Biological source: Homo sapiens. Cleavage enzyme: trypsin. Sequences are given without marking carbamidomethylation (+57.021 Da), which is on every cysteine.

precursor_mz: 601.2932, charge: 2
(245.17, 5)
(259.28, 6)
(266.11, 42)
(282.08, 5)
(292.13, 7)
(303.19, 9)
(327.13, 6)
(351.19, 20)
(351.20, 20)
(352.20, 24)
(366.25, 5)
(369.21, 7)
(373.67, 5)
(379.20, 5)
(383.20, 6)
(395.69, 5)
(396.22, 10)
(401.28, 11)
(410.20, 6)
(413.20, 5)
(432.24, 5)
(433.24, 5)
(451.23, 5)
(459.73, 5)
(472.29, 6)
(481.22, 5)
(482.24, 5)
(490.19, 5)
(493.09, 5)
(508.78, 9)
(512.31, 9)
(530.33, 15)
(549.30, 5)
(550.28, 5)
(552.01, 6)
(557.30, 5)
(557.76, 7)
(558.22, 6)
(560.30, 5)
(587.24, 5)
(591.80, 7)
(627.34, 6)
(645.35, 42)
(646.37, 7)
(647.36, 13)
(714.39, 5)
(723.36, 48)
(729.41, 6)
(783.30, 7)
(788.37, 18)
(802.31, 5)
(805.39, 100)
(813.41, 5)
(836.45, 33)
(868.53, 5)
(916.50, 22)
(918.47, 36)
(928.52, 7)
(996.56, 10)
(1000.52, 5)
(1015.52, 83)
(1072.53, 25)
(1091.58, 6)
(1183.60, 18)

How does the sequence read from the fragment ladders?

Converting the precursor at m/z 601.2932 (2+) to neutral mass gives 1200.572 Da.

Reading from the C-terminal end, the y series starts at water plus a proton (19.018):
y(n) 401.28: +382.26 = a gap, not read here
y(n) 530.33: +129.05 = E
y(n) 645.35: +115.02 = D
y(n) 805.39: +160.04 = C(+57.02)
y(n) 918.47: +113.08 = L/I
y(n) 1015.52: +97.05 = P
y(n) 1072.53: +57.01 = G
Remaining mass between the last y ion and MH+: 129.05 = E

Putting the steps together: EGPLCDE(382.26 Da). This is not a full sequence. I and L are not distinguished.

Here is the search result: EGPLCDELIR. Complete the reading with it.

LIR accounts for the 382.26 gap (calc. 382.269).
The whole peptide comes to 1200.581 Da, against 1200.572 measured.

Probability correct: 99%
Peak identities: 266.11 -> b3-H2O | 379.20 -> b4-H2O | 401.28 -> y3 | 451.23 -> y7-NH3^2 | 459.73 -> y7^2 | 512.31 -> y4-H2O | 530.33 -> y4 | 627.34 -> y5-H2O | 645.35 -> y5 | 783.30 -> b7-H2O | 788.37 -> y6-NH3 | 805.39 -> y6 | 918.47 -> y7 | 1015.52 -> y8 | 1072.53 -> y9